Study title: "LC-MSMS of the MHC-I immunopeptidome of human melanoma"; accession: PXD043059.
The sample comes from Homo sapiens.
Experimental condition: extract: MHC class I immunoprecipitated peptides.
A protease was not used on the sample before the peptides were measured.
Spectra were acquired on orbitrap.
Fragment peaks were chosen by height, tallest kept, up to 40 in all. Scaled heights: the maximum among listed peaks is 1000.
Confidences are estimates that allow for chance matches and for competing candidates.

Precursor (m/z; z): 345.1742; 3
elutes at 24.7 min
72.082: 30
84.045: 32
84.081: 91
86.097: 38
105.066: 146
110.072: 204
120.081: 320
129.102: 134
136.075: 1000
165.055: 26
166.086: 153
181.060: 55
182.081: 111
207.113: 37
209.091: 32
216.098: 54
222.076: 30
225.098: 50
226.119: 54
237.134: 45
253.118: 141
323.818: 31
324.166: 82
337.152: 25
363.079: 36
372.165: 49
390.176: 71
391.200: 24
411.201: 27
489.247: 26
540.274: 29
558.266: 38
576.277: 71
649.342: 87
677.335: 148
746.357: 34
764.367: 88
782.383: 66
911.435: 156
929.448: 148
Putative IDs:
- SQNKSVHSF: secure
Modified residues: none | Molecular formula: C44H68N14O15 | Calculated monoisotopic mass: 1032.4989 Da | Backbone bonds with an ion: 6 of 8 | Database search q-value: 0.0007 | Source protein: Integral membrane protein GPR137B (GPR137B, O60478) | Organism: Homo sapiens | Neutral mass: 1032.501 Da
Labelled peaks: {"y1+": 166.086, "y2+": 253.118, "y3+": 390.176, "y4+": 489.247, "y5+": 576.277, "b2+": 216.098, "b7++": 391.200, "y3-H2O+": 372.165, "y5-H2O+": 558.266, "y8-NH3+": 929.448, "b7-NH3+": 764.367, "internal SVH": 324.166, "internal SVHS": 411.201, "V immonium": 72.082, "Q-NH3 immonium": 84.045, "K-NH3 immonium": 84.081, "H immonium": 110.072, "F immonium": 120.081}